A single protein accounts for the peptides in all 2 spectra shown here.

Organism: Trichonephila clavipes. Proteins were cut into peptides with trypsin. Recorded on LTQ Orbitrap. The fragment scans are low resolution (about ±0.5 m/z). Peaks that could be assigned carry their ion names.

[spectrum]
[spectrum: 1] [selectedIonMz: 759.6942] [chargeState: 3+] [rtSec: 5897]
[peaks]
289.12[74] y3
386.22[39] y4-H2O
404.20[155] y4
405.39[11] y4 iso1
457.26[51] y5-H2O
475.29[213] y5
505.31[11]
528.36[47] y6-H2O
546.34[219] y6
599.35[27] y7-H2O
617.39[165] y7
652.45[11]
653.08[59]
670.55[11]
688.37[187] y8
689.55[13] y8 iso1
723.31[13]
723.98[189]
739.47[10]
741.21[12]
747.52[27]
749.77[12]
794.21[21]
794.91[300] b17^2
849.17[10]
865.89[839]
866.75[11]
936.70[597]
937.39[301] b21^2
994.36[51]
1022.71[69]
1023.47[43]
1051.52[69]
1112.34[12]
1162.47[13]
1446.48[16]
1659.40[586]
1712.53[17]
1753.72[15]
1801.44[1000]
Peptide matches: {"YGEYGRGLGGHSAAAAAAAAADGGR": "99%"}

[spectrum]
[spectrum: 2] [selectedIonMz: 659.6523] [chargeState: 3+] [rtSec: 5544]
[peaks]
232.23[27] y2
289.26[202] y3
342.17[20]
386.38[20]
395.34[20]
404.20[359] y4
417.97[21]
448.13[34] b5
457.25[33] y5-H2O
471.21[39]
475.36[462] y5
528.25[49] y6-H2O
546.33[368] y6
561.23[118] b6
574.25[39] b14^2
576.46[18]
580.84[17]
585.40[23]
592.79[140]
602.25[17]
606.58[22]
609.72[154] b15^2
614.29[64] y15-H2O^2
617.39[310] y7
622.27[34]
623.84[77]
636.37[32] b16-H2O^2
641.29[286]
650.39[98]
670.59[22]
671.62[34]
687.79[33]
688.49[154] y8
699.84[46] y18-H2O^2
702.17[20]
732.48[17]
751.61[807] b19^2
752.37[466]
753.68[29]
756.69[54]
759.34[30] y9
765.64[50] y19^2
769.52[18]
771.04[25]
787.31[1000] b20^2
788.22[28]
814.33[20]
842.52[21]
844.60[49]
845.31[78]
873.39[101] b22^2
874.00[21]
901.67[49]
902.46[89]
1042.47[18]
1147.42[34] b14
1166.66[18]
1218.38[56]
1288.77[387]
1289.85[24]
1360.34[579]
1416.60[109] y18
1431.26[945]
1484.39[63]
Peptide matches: {"GLYGGLGGGSDAAAAAAAAADGGR": "99%"}

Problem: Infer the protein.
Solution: Major ampullate spidroin 3B variant 2 (MaSp3B2, A0A8X7BMF5).